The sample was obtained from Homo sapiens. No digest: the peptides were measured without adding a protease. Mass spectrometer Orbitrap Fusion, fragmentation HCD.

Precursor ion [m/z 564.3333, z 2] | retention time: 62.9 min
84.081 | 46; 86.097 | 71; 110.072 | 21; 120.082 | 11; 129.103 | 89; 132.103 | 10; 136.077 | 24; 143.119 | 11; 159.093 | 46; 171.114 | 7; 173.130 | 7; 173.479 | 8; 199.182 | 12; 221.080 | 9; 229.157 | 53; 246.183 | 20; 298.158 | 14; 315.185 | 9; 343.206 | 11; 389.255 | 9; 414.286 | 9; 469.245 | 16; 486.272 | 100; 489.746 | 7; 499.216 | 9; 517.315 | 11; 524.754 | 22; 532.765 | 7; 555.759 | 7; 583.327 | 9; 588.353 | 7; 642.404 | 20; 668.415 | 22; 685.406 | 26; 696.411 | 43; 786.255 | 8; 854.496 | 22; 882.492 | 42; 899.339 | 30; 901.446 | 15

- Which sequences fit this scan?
  1) RTLDPLWKV (near certain)

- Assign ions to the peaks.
  486.272 b4, 86.097 immonium L/I, 229.157 y2-NH3, 159.093 immonium W, 84.081 immonium K-NH3, 696.411 b6, 882.492 b7, 668.415 a6, 854.496 a7, 642.404 y5, 246.183 y2, 469.245 b4-NH3, 315.185 int WK, 583.327 b5

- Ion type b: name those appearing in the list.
  b4, b5, b6 and b7.